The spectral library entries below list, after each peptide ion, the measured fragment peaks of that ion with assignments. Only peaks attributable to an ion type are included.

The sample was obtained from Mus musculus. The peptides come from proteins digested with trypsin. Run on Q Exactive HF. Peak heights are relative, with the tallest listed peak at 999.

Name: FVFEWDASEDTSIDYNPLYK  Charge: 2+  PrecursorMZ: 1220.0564
520.310;999 y4
247.143;716 b2
120.080;638 F immonium
277.117;546 internal FE
219.149;463 a2
912.438;362 y7
634.351;353 y5
159.091;306 W immonium
394.211;265 b3
310.176;258 y2
249.123;223 internal FE-CO
797.408;222 y6
578.225;200 internal FEWD
1112.557;196 y9
1328.618;185 y11
1457.658;171 y12
129.102;163 y1-H2O
523.254;156 b4
463.191;154 internal FEW
1615.724;150 y14
374.206;147 internal PLY
495.256;140 a4
376.182;116 internal VFE
147.112;112 y1
136.076;107 Y immonium
895.394;103 b7
211.145;98 internal PL
ID confidence: 0.99

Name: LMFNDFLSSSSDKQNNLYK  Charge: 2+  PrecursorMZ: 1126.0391
1370.654;999 y12
377.144;849 internal FND
217.136;547 a2
245.131;541 b2
310.175;511 y2
129.102;462 y1-H2O
120.081;440 F immonium
1483.735;435 y13
1283.622;421 y11
1196.588;331 y10
907.504;310 y7
621.271;310 b5
651.344;270 y5
1003.974;256 y17 2+
147.112;245 y1
1109.559;236 y9
262.118;224 internal FN
508.181;223 internal MFND
779.403;213 y6
1630.813;186 y14
490.228;179 internal NDFL
604.241;171 b5-NH3
1117.530;162 p-NH3 2+
1353.628;161 y12-NH3
751.308;159 b6-NH3
768.335;142 b6
392.199;139 b3
762.379;134 y6-NH3
930.436;127 y16 2+
423.264;125 y3
537.303;125 y4
1022.522;122 y8
376.187;112 internal DFL
130.086;110 y1-NH3
873.421;108 y15 2+
136.076;107 Y immonium
524.209;106 internal FNDF
230.077;105 internal ND
740.342;105 a6
1069.493;88 y18 2+
815.904;87 y14 2+
685.826;73 y12 2+
292.164;70 y2-H2O
864.384;70 b7-NH3
393.155;70 internal MFN
279.115;67 internal MF
506.239;65 b4
261.158;65 internal FL
995.460;63 y17-NH3 2+
251.120;62 internal MF-CO
234.122;62 internal FN-CO
ID confidence: 0.99